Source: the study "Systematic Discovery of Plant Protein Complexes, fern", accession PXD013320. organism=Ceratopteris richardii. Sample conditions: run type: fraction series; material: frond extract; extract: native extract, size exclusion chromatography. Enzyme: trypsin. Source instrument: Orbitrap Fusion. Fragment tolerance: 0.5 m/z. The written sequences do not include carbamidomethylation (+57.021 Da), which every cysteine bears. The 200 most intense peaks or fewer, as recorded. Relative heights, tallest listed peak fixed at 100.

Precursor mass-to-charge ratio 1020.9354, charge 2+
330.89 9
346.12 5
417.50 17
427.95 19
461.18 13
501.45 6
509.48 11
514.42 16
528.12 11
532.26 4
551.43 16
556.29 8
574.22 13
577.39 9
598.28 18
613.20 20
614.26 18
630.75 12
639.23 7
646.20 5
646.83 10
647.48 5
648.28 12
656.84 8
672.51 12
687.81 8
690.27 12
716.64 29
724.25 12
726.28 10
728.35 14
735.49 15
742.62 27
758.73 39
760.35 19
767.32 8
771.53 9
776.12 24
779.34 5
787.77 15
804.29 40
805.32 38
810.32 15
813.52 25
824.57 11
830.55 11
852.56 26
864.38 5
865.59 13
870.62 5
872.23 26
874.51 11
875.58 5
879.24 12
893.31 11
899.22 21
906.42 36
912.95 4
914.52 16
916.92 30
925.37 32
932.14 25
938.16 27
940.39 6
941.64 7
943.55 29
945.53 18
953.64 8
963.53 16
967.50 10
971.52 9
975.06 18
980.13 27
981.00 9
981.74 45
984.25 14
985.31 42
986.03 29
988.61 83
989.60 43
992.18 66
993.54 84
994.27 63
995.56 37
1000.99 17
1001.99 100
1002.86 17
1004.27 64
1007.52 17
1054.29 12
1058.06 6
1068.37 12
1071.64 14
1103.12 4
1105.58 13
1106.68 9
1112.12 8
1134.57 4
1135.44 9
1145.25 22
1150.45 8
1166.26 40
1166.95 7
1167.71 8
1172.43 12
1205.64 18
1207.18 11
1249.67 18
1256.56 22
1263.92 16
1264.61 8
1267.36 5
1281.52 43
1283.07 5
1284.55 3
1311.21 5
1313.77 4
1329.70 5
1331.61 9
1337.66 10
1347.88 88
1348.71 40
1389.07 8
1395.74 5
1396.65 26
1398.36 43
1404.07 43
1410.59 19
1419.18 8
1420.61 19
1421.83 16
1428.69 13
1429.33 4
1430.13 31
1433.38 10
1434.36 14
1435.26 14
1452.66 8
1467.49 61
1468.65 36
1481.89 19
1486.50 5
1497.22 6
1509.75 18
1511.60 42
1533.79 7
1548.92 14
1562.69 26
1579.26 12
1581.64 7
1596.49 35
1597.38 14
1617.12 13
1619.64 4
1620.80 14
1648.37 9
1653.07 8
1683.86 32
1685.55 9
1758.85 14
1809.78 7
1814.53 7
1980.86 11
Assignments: 346.12 y3 +NGR, 461.18 y4 +D, 532.26 y5 +A, 646.20 y6 +N, 906.42 y8 +ME, 1166.26 y10 +LM(+15.99), 1281.52 y11 +D, 1410.59 y12 +E, 1467.49 y13 +G, 1596.49 y14 +E, 1683.86 y15 +S, 574.22 b5, 760.35 b7 +GE, 988.61 b9 +DL, 1135.44 b10 +M(+15.99), 1395.74 b12 +ME, 1509.75 b13 +N, 1809.78 b16 +ADN, 556.29 b5-18, 613.20 b6-18, 1562.69 b14-18, 989.60 b9 M+1, 1468.65 y13 M+1, 1597.38 y14 M+1
Putative peptide: PFISEGEDLM(+15.99)MENADNGR
Conf.: 0.95
Modified residues: oxidation on M10 | Calculated monoisotopic mass: 2039.8565 Da | Precursor error: -0.1 ppm | Explained intensity: 19% | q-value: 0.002 | Precursor neutral mass: 2039.856 Da